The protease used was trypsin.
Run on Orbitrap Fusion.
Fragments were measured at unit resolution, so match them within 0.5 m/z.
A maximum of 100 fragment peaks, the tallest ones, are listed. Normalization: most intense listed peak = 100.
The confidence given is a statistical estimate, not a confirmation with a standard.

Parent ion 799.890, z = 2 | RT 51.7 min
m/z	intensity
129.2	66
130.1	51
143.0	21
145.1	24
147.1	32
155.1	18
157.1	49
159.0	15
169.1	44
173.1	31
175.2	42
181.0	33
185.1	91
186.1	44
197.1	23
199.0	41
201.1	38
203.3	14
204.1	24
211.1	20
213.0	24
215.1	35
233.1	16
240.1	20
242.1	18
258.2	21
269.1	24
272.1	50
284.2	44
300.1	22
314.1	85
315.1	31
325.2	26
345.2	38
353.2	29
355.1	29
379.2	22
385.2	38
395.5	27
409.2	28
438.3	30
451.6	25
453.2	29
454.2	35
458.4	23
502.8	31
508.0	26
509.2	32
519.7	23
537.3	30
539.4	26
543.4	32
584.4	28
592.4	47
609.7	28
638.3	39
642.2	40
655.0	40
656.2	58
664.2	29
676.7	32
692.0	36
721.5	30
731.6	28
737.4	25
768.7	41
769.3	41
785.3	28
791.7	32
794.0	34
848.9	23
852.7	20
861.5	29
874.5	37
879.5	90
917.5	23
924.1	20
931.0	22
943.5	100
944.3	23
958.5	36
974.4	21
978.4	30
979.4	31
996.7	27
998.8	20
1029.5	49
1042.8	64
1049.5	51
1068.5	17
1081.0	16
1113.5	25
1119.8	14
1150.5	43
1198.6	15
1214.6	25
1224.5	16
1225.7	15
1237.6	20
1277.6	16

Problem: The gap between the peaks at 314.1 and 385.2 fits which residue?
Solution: The gap amounts to 71.1; the matching residue is alanine (A) at residue mass 71.0.

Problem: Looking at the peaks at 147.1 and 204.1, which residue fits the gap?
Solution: A difference of 57.0 is observed; it matches glycine (G), residue mass 57.0.

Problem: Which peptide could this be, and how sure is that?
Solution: LAEATAVSAEFGM[+15.9949]TGK, probability 0.99

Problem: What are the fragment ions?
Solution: 147.1 (y1), 204.1 (y2), 509.2 (y5), 785.3 (y7), 1113.5 (y11), 1214.6 (y12), 185.1 (b2), 314.1 (b3), 385.2 (b4), 157.1 (a2), 656.2 (y6 or b7), 943.5 (y9 or b10)

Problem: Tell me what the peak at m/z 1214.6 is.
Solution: m/z 1214.6, ion y12, the last 12 residues (TAVSAEFGMTGK), charge 1+.

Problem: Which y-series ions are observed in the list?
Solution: y1, y2, y5, y7, y11 and y12.

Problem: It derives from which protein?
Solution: HpcH/HpaI aldolase/citrate lyase family protein, putative (MSMEG_2667, A0QVR7), residues 206 to 221.